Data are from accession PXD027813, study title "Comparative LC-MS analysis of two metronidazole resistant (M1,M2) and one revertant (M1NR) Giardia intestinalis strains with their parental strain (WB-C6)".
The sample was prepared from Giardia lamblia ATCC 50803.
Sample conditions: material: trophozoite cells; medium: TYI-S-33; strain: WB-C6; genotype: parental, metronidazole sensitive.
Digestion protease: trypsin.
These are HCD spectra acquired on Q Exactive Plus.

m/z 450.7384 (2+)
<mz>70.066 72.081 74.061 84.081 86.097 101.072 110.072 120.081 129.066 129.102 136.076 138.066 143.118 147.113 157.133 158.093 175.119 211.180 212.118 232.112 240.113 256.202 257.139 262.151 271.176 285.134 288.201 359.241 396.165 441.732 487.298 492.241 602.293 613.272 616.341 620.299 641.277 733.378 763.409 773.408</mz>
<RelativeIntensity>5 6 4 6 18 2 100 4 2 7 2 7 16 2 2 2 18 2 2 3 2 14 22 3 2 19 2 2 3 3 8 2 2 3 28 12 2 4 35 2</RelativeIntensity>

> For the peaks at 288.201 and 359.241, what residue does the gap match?
The two peaks differ by 71.040; this matches alanine (A), residue mass 71.037.

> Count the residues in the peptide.
It has 7 residues.

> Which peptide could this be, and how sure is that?
HFEQAIR
Estimated probability: 99%
Other candidates: none

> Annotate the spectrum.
{"86.10": "imm. L/I", "101.07": "imm. Q", "110.07": "imm. H", "120.08": "imm. F", "158.09": "y1-NH3", "175.12": "y1", "257.14": "a2", "271.18": "y2-NH3", "285.13": "b2", "288.20": "y2", "359.24": "y3", "396.17": "b3-H2O", "441.73": "precursor-H2O²⁺", "487.30": "y4", "613.27": "b5", "616.34": "y5", "763.41": "y6"}